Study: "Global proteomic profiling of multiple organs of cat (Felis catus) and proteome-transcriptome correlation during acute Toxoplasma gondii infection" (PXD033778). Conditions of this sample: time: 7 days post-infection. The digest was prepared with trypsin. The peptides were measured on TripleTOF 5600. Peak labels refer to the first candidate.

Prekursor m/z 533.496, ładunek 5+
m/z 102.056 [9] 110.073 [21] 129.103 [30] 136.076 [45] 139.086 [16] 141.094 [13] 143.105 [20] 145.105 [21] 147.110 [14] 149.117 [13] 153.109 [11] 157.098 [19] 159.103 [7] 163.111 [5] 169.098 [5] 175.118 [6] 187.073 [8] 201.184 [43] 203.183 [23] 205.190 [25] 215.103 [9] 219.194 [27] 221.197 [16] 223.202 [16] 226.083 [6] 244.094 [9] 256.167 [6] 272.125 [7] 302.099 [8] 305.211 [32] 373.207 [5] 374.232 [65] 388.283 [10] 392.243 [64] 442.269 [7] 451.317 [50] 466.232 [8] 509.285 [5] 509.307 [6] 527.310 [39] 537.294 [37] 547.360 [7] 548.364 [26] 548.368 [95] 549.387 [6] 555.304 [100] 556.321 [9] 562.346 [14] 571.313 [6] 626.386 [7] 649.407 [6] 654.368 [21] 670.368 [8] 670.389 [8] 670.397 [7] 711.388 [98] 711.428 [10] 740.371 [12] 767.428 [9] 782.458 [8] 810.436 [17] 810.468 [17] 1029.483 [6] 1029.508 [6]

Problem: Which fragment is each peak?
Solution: b2 555.304, b4 711.388, y2 548.368, b1 392.243, y1 451.317, imm Y 136.076, a2 527.310, b2-H2O 537.294, intact tag 305.211, b3 654.368, b5 810.468, int(EK(+304.21)) 562.346, imm E 102.056, int(EN) 244.094, int(VD) 215.103, int(DGE) 302.099, a3 626.386, y6(2+) 670.397, int(VDG) 272.125, y3 649.407, int(EN-H2O) 226.083

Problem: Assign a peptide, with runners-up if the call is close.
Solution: (+304.21)-SYVGVVDGENEK(+304.21)ETPK(+304.21) - very strong

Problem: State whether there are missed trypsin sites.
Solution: 1 found, after K12.